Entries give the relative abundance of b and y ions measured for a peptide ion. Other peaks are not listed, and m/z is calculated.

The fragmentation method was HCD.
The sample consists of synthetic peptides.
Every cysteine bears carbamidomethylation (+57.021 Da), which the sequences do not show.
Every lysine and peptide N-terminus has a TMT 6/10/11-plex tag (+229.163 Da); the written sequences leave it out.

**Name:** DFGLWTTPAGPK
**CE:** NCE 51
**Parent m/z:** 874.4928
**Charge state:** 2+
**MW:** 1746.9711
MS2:
[345.197] 100 "b1"
[376.276] 16 "y1"
[473.328] 17 "y2"
[492.266] 38 "b2"
[530.350] 15 "y3"
[549.287] 86 "b3"
[601.387] 6 "y4"
[662.371] 26 "b4"
[698.440] 6 "y5"
[848.450] 3 "b5"
END

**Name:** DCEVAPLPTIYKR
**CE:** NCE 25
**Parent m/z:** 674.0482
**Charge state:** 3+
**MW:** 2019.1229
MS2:
[175.119] 30 "y1"
[345.197] 32 "b1"
[404.766] 5 "y4²⁺"
[503.816] 76 "y6²⁺"
[505.228] 6 "b2"
[608.884] 59 "y8²⁺"
[634.270] 35 "b3"
[644.403] 33 "y9²⁺"
[693.937] 43 "y10²⁺"
[733.339] 35 "b4"
[758.458] 19 "y11²⁺"
[804.376] 100 "b5"
[838.474] 55 "y12²⁺"
[923.513] 58 "b12²⁺"
[1006.625] 57 "y6"
[1014.513] 57 "b7"
[1216.761] 10 "y8"
END

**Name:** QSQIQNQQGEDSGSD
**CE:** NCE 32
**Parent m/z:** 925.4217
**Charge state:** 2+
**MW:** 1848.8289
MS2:
[221.077] 21 "y2"
[278.098] 12 "y3"
[358.229] 24 "b1"
[365.130] 12 "y4"
[445.261] 15 "b2"
[480.157] 12 "y5"
[573.319] 71 "b3"
[666.221] 13 "y7"
[686.403] 96 "b4"
[794.280] 8 "y8"
[814.462] 100 "b5"
[928.505] 50 "b6"
[1056.564] 61 "b7"
[1184.622] 52 "b8"
[1241.644] 10 "b9"
[1370.686] 14 "b10"
[1485.713] 12 "b11"
END

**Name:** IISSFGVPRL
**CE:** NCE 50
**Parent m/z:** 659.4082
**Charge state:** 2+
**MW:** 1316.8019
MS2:
[271.176] 69 "y5²⁺"
[288.203] 3 "y2"
[343.254] 100 "b1"
[385.256] 25 "y3"
[456.338] 41 "b2"
[541.346] 4 "y5"
[543.370] 31 "b3"
[630.402] 48 "b4"
[688.414] 3 "y6"
[775.446] 3 "y7"
[777.471] 18 "b5"
[834.492] 29 "b6"
[862.478] 19 "y8"
[975.562] 10 "y9"
[1030.613] 4 "b8"
END

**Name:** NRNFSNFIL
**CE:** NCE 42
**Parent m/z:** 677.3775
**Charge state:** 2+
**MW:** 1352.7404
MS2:
[132.102] 4 "y1"
[245.186] 5 "y2"
[344.213] 5 "b1"
[381.216] 4 "b4²⁺"
[424.732] 18 "b5²⁺"
[481.754] 100 "b6²⁺"
[500.314] 5 "b2"
[555.288] 15 "b7²⁺"
[611.830] 2 "b8²⁺"
[614.357] 2 "b3"
[761.426] 1 "b4"
[848.458] 5 "b5"
[962.501] 28 "b6"
[1010.542] 1 "y8"
[1109.569] 4 "b7"
END

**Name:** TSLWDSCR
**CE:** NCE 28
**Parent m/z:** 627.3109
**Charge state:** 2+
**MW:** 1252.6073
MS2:
[175.119] 17 "y1"
[331.218] 12 "b1"
[335.150] 2 "y2"
[418.250] 7 "b2"
[422.182] 100 "y3"
[531.334] 14 "b3"
[537.209] 4 "y4"
[717.413] 8 "b4"
[723.288] 4 "y5"
[832.440] 53 "b5"
[836.372] 2 "y6"
[919.472] 5 "b6"
[923.404] 7 "y7"
[1079.503] 4 "b7"
END